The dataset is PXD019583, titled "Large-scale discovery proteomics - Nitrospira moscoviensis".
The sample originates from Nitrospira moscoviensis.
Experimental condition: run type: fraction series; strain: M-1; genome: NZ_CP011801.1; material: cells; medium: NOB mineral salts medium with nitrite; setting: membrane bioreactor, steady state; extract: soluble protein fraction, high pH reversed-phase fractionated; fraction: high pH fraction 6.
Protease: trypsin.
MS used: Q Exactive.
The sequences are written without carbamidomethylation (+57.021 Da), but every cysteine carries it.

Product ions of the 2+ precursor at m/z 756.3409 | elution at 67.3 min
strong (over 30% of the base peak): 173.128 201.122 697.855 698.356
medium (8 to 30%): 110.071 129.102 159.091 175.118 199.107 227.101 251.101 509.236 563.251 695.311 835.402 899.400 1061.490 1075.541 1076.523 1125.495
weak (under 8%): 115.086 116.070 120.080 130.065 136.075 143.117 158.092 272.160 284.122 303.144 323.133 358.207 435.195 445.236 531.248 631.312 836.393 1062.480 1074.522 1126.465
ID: SIADPEGFWSGM[Oxidation]AK, probability 0.90
Molecular formula: C67H98N16O22S
Precursor error: -5.9 ppm
Organism: Nitrospira moscoviensis
Observed mass: 1510.667 Da
Order taken from the database: S1-I2, P5-E6, G7-F8, S10-K14
Identified fragments: 120.080 Imm-F | 129.102 y(1)-H2O | 159.091 Imm-W | 173.128 a(2) | 201.122 b(2) | 272.160 b(3) | 284.122 int. ADP | 358.207 y(4)-CH4SO | 445.236 y(5)-CH4SO | 509.236 y(5) | 531.248 y(10)-CH4SO++ | 563.251 y(10)++ | 631.312 y(6)-CH4SO | 695.311 y(6) | 835.402 y(8)-CH4SO | 899.400 y(8) | 1061.490 y(10)-CH4SO | 1125.495 y(10)